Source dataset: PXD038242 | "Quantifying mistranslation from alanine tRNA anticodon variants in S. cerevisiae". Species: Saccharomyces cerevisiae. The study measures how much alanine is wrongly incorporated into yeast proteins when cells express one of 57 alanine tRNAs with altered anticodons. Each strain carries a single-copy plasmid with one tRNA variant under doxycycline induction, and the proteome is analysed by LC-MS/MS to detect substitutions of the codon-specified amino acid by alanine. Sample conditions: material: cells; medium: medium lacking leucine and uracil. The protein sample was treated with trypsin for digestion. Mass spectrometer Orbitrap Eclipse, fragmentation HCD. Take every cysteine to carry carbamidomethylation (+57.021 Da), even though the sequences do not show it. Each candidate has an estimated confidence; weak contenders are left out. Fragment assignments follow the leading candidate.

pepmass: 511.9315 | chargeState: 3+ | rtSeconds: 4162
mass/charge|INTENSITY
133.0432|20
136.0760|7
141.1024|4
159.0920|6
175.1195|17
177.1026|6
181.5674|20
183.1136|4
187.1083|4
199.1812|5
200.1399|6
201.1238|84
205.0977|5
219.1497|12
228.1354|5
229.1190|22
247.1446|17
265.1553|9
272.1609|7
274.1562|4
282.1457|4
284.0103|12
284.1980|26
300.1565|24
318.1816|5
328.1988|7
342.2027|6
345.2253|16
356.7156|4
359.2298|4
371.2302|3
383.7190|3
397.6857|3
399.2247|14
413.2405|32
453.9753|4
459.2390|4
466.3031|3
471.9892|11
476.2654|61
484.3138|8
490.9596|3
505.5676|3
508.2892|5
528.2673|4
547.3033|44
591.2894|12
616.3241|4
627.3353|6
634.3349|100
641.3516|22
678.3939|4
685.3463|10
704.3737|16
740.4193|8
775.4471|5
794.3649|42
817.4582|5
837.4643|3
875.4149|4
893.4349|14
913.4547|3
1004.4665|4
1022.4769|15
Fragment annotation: {"y1 +R": 175.1195, "y2 +K(ac)": 345.2253, "y3 +M": 476.2654, "y4 +A": 547.3033, "y4++": 274.1562, "y5 +S": 634.3349, "y6 +C": 794.3649, "y6++": 397.6857, "y7 +V": 893.4349, "y8 +E": 1022.4769, "b2 +DI": 229.1190, "b3 +I": 342.2027, "b5 +K(ac)E": 641.3516, "b6 +V": 740.4193, "y2-NH3": 328.1988, "y3-NH3": 459.2390, "y5-H2O": 616.3241, "y8-H2O": 1004.4665, "a2": 201.1238, "int K(ac)E-CO": 272.1609, "int K(ac)E-H2O": 282.1457, "int IK(ac)": 284.1980, "int K(ac)E": 300.1565, "int K(ac)EV": 399.2247, "int IK(ac)E": 413.2405, "C(cam) immonium": 133.0432}
Leading candidate: DIIK(ac)EVCSAMK(ac)R [very likely, 90%]
Modifications: acetylation on K4 and acetylation on K11; Formula: C64H112N18O21S2; Calculated monoisotopic mass: 1532.7691 Da; Matched intensity: 71%; Protein match: Retrograde regulation protein 2 (RTG2, P32608); Taxon: Saccharomyces cerevisiae; Measured neutral mass: 1532.773 Da